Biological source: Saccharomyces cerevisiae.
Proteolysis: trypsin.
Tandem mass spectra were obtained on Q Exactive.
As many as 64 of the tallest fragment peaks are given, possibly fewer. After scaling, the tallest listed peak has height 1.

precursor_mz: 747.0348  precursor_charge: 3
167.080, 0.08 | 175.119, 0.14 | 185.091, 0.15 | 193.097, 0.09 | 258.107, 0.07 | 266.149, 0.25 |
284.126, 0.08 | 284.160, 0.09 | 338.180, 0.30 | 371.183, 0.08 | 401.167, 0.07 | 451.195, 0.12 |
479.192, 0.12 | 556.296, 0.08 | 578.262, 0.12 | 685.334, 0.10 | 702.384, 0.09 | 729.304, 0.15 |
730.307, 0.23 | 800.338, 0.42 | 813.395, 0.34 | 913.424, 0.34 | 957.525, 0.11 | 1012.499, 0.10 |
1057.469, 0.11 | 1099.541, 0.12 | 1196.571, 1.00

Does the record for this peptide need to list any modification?
Yes, the peptide is modified: methylthio (MMTS) blocking on C15.

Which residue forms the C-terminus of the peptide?
Arginine [R].

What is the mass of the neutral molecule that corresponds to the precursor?
By the relation M = (m/z − 1.00728) × 3, M is 2238.083 Da.

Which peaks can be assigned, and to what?
y1 = 175.119, y2 = 338.180, y5 = 729.304, y6 = 800.338, y7 = 913.424, y8 = 1012.499, y9 = 1099.541, y10 = 1196.571, b5 = 556.296, b6 = 685.334, b7 = 813.395, int PS-H2O = 167.080, int PS = 185.091, int EQ = 258.107, int VPS-H2O = 266.149, int VPS = 284.160

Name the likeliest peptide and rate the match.
- EAELLEQMVPSVLAC(+45.99)LEYR: very high, 99%